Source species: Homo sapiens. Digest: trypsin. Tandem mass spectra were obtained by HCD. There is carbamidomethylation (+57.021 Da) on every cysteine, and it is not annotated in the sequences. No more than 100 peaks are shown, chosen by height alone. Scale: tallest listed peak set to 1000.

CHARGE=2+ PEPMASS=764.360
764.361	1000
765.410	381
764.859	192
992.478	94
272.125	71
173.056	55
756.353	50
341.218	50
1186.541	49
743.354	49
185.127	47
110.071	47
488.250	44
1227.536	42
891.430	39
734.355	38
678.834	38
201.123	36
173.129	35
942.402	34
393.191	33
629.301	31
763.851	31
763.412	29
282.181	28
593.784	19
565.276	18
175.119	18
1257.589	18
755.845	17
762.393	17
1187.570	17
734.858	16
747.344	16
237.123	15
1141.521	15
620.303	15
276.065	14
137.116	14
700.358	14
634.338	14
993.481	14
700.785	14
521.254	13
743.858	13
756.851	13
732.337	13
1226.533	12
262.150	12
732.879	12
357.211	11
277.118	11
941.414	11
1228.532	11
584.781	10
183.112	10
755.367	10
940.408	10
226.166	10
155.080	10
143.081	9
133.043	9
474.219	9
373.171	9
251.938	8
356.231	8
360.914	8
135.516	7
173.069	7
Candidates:
#1 [+42.0106]-EVAGHTEQLQMSR (90%)
Mods: acetylation on the N-terminus
Elemental formula: C62H102N20O23S
Calculated monoisotopic mass: 1526.7147 Da
Share of listed intensity explained: 56%
Bond coverage: 12 of 12
Organism: Homo sapiens
Measured neutral mass: 1526.705 Da
Order not fixed by the main ion series: none
Assigned peaks: imm. H (110.071), y1+ (175.119), y2+ (262.150), y3+ (393.191), y4+ (521.254), y9++ (565.276), y10-H2O++ (584.781), y10++ (593.784), y11-H2O++ (620.303), y11++ (629.301), y5+ (634.338), y12++ (678.834), prec-H2O++ (755.367), prec-NH3++ (755.845), y6+ (762.393), prec++ (764.361), prec++ iso1 (764.859), y7+ (891.430), y8+ (992.478), y8+ iso1 (993.481), y10+ (1186.541), y11+ (1257.589)